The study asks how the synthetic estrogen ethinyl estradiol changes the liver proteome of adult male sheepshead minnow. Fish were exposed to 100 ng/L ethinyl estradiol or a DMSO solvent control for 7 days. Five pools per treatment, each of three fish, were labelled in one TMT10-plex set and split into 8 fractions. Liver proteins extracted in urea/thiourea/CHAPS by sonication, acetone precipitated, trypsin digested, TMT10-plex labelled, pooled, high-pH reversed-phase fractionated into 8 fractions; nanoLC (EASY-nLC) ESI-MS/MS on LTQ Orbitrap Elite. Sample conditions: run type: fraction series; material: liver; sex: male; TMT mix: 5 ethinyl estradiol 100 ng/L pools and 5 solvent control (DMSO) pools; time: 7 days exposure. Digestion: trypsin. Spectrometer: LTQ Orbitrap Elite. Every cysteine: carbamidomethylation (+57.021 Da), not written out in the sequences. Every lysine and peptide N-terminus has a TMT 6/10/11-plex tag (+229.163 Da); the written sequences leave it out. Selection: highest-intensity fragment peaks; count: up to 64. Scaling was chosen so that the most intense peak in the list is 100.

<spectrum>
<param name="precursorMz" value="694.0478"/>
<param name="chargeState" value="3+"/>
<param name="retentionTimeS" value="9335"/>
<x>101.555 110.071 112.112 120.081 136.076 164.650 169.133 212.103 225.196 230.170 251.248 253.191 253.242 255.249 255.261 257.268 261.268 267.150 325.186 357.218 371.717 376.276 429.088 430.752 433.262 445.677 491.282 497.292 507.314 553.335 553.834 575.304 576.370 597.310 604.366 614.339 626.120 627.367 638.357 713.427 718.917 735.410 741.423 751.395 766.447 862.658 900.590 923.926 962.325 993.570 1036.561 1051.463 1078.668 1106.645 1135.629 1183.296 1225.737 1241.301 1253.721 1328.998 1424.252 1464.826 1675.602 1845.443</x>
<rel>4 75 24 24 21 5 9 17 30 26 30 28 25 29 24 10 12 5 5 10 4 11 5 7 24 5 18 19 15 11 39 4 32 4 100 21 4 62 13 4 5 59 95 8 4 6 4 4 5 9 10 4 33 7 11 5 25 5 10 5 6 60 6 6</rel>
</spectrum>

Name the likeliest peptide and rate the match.
FGGLHFFNPVPMMK (0.99)

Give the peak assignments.
| m/z | ion |
|---|---|
| 110.07 | H immonium |
| 120.08 | F immonium |
| 230.17 | intact tag |
| 376.28 | y1 |
| 491.28 | b3 |
| 507.31 | y2 |
| 575.30 | b8(2+) |
| 576.37 | a4 |
| 604.37 | b4 |
| 638.36 | y3 |
| 713.43 | a5 |
| 735.41 | y4 |
| 741.42 | b5 |